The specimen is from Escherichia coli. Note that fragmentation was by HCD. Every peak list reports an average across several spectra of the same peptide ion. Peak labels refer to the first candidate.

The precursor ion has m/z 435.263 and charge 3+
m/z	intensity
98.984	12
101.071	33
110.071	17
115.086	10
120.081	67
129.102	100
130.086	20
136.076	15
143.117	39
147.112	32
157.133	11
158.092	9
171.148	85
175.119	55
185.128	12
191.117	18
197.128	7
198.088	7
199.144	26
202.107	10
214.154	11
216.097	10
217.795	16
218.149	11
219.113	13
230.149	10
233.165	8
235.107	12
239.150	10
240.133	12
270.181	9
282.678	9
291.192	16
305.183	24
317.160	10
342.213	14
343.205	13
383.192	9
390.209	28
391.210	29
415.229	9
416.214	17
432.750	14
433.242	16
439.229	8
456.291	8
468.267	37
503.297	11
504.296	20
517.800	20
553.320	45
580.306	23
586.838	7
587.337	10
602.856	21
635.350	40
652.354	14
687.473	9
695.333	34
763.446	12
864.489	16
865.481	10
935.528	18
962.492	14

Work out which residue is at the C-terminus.
Arginine, R.

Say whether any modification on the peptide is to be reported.
Yes. Mods: oxidation on Y8.

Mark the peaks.
136.076 → immonium Y
158.092 → y1-NH3
171.148 → a2
175.119 → y1
199.144 → b2
270.181 → b3
343.205 → y3
432.750 → y7^2+
456.291 → y4
468.267 → y8^2+
517.800 → y9^2+
553.320 → y10^2+
602.856 → y11^2+
635.350 → y5
763.446 → y6
864.489 → y7
865.481 → y7 isotope
935.528 → y8

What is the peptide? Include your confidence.
1. VVAVATKY(+15.99)LPAR (prob. 0.99)

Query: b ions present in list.
b2 and b3.

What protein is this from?
Magnesium-transporting ATPase, P-type 1 (mgtA, P0ABB8), residues 512 to 523.